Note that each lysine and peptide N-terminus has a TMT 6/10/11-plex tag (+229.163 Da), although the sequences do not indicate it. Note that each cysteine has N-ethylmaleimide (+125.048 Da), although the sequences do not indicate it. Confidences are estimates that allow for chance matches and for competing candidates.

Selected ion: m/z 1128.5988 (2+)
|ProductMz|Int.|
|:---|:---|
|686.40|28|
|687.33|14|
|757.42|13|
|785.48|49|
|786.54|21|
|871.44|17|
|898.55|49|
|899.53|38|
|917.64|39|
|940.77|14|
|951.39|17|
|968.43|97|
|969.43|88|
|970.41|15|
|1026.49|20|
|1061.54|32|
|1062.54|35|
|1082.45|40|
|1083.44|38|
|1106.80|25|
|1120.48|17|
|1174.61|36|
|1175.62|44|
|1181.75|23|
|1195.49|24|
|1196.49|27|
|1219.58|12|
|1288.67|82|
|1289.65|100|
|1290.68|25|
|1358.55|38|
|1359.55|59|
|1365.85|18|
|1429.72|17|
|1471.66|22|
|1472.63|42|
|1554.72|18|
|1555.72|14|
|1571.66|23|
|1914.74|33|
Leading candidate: ITNQVIYLNPPIEECR, highly likely, 90%
PTMs: only the fixed ones
Formula: C98[13C]4H163N24[15N]O30S
Intensity explained: 44%
Source protein: Cytoplasmic dynein 1 heavy chain 1 (Dync1h1, Q9JHU4)
Organism: Mus musculus
Observed mass: 2255.183 Da
Ions assigned: 968.43 [y7], 1288.67 [b9], 785.48 [b5], 898.55 [b6], 1082.45 [y8], 1358.55 [y10], 1174.61 [b8], 1061.54 [b7], 686.40 [b4], 1195.49 [y9], 1471.66 [y11], 786.54 [b5 13C], 1120.48 [precursor-NH3++], 951.39 [y7-NH3], 871.44 [y6], 687.33 [b4 13C], 757.42 [a5]

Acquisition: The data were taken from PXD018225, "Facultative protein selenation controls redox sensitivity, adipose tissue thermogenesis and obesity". The material is from Mus musculus. The study developed a mass spectrometric method to detect selenium incorporated into proteins in place of sulfur, focusing on thermogenic adipose tissue in mice. It examined facultative selenocysteine incorporation at cysteine sites such as UCP1 C253 and the effect of dietary selenium supplementation. The proteins had been digested by trypsin. For these measurements the instrument was LTQ Orbitrap Velos and fragmentation was done by CID. Fragments were measured at unit resolution, so match them within 0.5 m/z.